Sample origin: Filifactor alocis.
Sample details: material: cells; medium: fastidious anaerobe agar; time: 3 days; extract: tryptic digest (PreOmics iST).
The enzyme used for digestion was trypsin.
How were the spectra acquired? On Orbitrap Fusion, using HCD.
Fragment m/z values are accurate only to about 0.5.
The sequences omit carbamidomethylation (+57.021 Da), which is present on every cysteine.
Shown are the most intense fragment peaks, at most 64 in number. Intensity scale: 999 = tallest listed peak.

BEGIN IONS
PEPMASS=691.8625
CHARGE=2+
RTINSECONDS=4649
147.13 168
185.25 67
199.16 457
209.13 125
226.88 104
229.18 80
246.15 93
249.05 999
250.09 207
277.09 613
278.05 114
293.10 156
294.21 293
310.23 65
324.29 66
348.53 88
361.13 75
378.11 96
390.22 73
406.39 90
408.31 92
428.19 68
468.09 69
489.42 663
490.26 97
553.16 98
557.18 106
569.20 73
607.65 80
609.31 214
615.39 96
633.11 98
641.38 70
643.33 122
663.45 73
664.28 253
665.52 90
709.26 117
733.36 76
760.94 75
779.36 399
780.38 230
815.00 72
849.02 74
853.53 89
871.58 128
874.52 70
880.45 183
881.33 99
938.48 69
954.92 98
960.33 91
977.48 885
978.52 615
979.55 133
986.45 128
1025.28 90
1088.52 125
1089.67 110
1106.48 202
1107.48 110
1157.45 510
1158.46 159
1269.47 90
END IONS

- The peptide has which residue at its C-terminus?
  The residue is lysine (K).

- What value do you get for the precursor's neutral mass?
  The calculation (m/z − 1.00728) × 2 returns 1381.710 Da.

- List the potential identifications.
  LYEPTDGSIIFK
Match confidence: 0.99

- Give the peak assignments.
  [(249.05, "a2"), (977.48, "y9"), (489.42, "y9^2+"), (978.52, "y9 isotope"), (277.09, "b2"), (779.36, "y7"), (294.21, "y2"), (664.28, "y6"), (780.38, "y7 isotope"), (1106.48, "y10"), (880.45, "y8"), (147.13, "y1"), (1088.52, "y10-H2O"), (1107.48, "y10 isotope"), (881.33, "y8 isotope"), (378.11, "a3"), (1269.47, "y11")]

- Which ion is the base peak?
  For m/z 249.05, the assignment is a2: the first 2 residues (LY), charge 1+, minus CO.

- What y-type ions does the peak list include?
  y1, y2, y6, y7, y8, y9, y10 and y11.

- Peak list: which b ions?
  b2.